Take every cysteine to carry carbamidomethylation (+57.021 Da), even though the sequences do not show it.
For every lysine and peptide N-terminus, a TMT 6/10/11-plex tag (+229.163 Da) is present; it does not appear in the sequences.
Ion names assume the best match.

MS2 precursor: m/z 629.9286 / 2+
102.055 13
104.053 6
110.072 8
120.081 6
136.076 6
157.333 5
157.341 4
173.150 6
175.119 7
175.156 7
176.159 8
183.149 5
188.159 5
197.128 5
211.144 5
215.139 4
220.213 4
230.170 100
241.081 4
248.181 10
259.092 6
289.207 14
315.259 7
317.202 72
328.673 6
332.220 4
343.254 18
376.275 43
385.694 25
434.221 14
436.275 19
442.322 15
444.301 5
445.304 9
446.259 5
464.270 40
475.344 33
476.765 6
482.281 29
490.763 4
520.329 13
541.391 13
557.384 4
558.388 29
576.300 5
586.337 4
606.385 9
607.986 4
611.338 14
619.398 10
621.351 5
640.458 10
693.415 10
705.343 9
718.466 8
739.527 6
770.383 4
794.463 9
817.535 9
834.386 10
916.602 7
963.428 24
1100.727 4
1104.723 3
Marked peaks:
230.17,cleaved tag
315.26,a1+
343.25,b1+
376.28,y1+
442.32,b2+
520.33,y3+
541.39,b3+
619.40,y4+
640.46,b4+
718.47,y5+
739.53,b5+
817.54,y6+
916.60,y7+
Proposed sequence: LVVVVGSK
Confidence: almost certain
Mods: only the fixed ones
Matched intensity: 32%
Backbone bonds with an ion: 6 of 7
From protein: ATP-dependent RecD-like DNA helicase (DQK91_14530, A0A6P1ZDU4)
Location: 709-716
Organism: Oceanidesulfovibrio marinus
Precursor neutral mass: 1257.843 Da
Stretches of unproven order: G6-S7

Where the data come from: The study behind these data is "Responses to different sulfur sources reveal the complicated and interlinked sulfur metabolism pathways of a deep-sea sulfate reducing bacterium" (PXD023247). In terms of species, the sample is from Oceanidesulfovibrio marinus. The sample: run type: fraction series; strain: CS1; material: cells. Protease: trypsin. MS/MS on Q Exactive Plus, fragmentation by HCD.